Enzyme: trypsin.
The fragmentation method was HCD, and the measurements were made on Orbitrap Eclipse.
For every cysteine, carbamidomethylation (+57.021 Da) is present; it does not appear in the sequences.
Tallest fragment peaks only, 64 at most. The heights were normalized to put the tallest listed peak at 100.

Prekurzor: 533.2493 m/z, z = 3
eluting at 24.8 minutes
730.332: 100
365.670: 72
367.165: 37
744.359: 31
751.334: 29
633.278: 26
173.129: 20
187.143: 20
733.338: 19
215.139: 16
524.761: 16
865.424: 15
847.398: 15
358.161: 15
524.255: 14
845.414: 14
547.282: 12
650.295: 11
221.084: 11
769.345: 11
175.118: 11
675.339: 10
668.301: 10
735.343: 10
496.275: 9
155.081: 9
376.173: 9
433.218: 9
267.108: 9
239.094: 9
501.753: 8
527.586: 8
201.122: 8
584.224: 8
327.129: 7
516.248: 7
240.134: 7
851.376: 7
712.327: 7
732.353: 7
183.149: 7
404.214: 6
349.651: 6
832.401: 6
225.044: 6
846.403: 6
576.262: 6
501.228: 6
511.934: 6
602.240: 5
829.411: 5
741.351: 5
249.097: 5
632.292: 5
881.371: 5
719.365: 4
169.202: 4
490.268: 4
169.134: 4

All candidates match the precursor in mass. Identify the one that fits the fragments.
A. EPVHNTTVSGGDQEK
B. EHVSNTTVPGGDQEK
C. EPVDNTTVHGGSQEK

Answer: B, EHVSNTTVPGGDQEK. The number of matched b and y ions is 3 for A, 10 for B and 1 for C.

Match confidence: confident, 99%
Marked peaks: y3+ 404.214, y5+ 576.262, y6+ 633.278, y7+ 730.332, y7++ 365.670, y8+ 829.411, y10++ 516.248, b2+ 267.108, b6+ 668.301, b7+ 769.345, y4-H2O+ 501.228, y7-H2O+ 712.327, b2-H2O+ 249.097, b6-H2O+ 650.295, b7-H2O+ 751.334, b7-H2O++ 376.173, b8-NH3+ 851.376, a7+ 741.351, precursor-NH3+++ 527.586, int(PG) 155.081, int(TV-CO) 173.129, int(TV) 201.122, int(PGGD) 327.129